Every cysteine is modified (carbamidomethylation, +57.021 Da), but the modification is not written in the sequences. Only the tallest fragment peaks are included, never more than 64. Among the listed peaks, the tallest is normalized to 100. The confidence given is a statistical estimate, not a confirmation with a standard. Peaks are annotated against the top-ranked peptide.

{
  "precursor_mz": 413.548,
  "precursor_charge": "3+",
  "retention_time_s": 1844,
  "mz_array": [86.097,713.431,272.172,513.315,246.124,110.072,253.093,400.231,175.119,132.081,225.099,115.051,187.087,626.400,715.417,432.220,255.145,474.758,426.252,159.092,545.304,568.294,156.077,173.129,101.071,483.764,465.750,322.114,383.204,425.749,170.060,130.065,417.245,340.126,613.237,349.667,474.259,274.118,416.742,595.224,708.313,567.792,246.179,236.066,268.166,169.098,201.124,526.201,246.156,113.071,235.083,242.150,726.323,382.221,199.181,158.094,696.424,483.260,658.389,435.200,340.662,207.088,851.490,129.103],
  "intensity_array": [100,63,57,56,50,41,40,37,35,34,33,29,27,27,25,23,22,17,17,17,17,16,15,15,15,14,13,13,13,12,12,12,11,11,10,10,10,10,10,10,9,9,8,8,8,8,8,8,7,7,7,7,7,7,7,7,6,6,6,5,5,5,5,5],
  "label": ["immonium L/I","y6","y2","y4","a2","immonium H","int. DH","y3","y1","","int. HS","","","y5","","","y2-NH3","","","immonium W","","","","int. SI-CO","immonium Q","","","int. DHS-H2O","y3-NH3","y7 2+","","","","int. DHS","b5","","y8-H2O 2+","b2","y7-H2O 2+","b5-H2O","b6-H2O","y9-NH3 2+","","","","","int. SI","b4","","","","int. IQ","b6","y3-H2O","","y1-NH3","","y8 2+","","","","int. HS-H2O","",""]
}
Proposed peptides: {"SWDHSIIQPR": 0.70, "SWDHSILQPR": 0.30}
Leucine and isoleucine cannot be told apart here.

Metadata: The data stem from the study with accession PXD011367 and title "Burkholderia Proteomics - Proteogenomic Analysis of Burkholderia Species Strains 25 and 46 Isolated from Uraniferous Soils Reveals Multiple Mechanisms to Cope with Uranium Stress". Sample from Burkholderia sp. H5.7(2011). The sample: strain: SRS-46; genome: SAMN08567954; material: cells; treatment: untreated (no uranium); dose: 0 µM uranium; time: 1 day; medium: 4 M medium with 0.04% yeast extract. Protease for the digest: trypsin. Measurements were performed with Q Exactive as the instrument.